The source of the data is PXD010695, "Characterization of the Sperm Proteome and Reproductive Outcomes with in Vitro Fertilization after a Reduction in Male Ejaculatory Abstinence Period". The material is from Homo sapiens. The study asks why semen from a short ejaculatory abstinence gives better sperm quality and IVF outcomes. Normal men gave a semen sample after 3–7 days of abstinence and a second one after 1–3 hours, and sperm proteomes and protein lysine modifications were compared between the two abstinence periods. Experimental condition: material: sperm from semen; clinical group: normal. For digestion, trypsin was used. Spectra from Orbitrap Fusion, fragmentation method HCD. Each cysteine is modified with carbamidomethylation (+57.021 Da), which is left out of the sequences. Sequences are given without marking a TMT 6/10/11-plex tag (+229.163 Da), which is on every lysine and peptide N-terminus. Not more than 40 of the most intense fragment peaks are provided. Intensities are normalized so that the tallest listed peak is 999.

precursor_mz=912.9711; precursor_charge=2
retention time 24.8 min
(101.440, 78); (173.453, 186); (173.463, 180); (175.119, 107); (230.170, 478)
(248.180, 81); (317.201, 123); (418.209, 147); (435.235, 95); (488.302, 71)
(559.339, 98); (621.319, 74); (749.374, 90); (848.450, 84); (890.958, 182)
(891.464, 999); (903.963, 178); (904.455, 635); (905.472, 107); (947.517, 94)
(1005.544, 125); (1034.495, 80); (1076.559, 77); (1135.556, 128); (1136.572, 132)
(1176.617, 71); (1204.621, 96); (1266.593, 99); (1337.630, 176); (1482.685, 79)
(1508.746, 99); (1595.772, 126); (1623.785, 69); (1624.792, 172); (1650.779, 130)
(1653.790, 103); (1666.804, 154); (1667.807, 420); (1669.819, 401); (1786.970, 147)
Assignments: y1+ (175.12), y11+ (1176.62), y15+ (1508.75), b1+ (317.20), b9+ (1005.54), b10+ (1136.57), p-H2O++ (903.96), p-NH3++ (904.46), tag ion (230.17)
Ranked matches:
* SSGTSSGVLMVGPNFR (90%)
Monoisotopic mass: 1823.9403 Da
Error: -6.9 ppm
From protein: Casein kinase I isoform gamma-2 (CSNK1G2, P78368)
Residues: 32-47
Measured neutral mass: 1823.928 Da
Order not shown by the fragments: S2-S5, S6-L9, V11-F15